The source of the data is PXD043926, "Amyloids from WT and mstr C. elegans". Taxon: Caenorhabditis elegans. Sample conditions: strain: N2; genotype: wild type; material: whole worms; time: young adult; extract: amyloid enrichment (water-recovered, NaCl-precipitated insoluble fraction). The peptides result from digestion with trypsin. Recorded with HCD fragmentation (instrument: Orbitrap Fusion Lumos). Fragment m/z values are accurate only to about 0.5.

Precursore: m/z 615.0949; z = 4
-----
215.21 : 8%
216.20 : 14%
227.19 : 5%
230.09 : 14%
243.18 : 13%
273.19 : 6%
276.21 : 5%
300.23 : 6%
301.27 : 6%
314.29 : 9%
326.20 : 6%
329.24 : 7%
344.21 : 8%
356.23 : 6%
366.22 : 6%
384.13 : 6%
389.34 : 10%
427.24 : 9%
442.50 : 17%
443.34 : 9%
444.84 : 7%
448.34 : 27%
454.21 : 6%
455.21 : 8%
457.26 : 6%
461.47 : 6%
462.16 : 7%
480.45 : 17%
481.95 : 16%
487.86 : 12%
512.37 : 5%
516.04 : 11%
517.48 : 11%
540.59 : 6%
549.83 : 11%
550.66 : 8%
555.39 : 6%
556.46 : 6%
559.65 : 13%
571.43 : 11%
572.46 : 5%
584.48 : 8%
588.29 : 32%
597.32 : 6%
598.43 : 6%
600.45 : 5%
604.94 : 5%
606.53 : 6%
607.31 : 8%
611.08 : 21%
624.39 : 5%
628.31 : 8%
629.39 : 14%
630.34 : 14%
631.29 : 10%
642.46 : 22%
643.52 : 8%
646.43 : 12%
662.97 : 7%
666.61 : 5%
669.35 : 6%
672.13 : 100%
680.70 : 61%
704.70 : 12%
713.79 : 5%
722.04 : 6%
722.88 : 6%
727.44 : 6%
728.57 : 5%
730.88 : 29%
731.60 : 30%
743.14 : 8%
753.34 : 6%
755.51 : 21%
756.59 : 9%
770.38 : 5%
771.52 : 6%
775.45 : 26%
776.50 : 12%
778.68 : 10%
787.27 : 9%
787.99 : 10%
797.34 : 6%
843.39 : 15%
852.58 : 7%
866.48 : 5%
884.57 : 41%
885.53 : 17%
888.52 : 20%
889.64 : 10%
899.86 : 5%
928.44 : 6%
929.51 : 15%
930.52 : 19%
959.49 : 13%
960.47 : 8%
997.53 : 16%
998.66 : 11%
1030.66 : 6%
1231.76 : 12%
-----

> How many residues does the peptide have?
The peptide is 23 residues long.

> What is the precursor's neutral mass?
Neutral mass: 2456.350 Da; formula: (m/z − 1.00728) × 4.

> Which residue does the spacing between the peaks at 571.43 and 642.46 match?
Taking the difference yields 71.03, in agreement with alanine (A), residue mass 71.04.

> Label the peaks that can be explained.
[(680.70, "y13 2+"), (884.57, "b8"), (588.29, "y11 2+"), (730.88, "y14 2+"), (775.45, "y6"), (642.46, "b6"), (755.51, "b7"), (888.52, "y7"), (480.45, "y8 2+"), (885.53, "b8 isotope"), (997.53, "b9"), (216.20, "b2"), (629.39, "y5-NH3"), (959.49, "y8"), (776.50, "y6 isotope"), (646.43, "y5"), (487.86, "y14 3+"), (1231.76, "y12"), (571.43, "b5"), (516.04, "y9 2+"), (517.48, "y4"), (998.66, "b9 isotope"), (549.83, "b10 2+"), (389.34, "y3"), (889.64, "y7 isotope"), (756.59, "b7 isotope"), (643.52, "b6 isotope"), (960.47, "y8 isotope"), (444.84, "y7 2+"), (329.24, "b3"), (1030.66, "y9"), (624.39, "b6-H2O"), (572.46, "b5 isotope"), (276.21, "y2")]

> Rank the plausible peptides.
SKLLEALELTQGGSAAIEEKLTR
Confidence: 99%
Close rivals: none